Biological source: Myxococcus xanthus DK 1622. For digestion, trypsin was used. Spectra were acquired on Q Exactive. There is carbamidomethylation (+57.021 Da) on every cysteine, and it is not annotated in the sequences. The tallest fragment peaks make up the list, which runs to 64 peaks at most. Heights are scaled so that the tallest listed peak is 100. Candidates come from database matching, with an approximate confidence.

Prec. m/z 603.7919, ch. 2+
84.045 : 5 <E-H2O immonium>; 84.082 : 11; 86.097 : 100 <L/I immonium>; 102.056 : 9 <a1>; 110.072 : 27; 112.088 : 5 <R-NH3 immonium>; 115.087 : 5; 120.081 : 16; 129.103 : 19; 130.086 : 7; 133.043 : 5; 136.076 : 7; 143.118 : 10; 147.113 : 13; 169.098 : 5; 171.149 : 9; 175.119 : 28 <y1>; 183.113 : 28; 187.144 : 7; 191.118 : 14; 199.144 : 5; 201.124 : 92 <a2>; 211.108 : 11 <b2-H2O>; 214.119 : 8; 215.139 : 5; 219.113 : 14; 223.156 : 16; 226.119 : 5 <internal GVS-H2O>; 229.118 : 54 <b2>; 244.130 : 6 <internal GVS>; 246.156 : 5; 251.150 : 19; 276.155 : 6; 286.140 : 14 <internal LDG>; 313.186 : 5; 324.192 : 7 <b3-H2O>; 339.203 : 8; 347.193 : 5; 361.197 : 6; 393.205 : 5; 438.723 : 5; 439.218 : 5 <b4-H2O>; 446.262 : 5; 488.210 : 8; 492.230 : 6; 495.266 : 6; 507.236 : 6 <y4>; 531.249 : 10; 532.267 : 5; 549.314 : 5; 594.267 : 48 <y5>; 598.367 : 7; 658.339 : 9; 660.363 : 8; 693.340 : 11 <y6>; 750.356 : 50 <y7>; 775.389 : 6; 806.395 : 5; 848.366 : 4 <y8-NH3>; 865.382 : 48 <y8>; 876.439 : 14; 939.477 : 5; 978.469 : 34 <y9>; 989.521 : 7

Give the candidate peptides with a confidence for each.
1. EVLDGVSNSMR (confidence 0.99)
Probably mixed in: HLQGLPDVAEK/2 at m/z 603.83, with 147.113 y1, 251.150 b2, 276.155 y2, 347.193 y3, 446.262 y4, 549.314 b5, 658.339 y6